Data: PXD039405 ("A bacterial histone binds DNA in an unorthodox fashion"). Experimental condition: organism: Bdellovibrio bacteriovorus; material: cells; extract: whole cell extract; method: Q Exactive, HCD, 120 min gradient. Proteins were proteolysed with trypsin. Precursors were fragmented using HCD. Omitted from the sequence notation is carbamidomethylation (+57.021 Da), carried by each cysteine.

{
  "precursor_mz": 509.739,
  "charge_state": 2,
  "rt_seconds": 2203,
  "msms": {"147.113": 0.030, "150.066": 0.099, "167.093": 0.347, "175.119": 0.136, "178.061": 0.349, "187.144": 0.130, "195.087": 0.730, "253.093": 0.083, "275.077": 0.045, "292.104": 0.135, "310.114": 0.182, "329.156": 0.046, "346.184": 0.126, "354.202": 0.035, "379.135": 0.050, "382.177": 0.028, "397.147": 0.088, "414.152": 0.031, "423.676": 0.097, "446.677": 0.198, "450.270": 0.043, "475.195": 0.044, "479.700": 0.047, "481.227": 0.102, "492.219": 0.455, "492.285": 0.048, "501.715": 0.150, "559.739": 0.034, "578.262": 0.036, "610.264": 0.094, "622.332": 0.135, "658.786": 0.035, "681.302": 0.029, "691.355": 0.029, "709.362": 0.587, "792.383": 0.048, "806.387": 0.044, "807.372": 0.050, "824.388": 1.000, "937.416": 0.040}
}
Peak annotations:
y1 175.119
y3 346.184
y5 622.332
y6 709.362
y7 824.388
y8²⁺ 481.227
b2 195.087
b3 310.114
b4 397.147
y3-NH3 329.156
y6-H2O 691.355
b3-H2O 292.104
b4-H2O 379.135
b5-H2O 492.219
a2 167.093
int. HD 253.093
Candidates, best first:
- GHDSLYGNR [near certain, 99%]
Calculated monoisotopic mass: 1017.4628 Da; Bonds covered: 6 of 8; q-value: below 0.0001; Protein: CheW-like domain-containing protein (B9G79_05105, A0A1Z3N686); Taxon: Bdellovibrio bacteriovorus; Order taken from the database: L5-Y6, G7-N8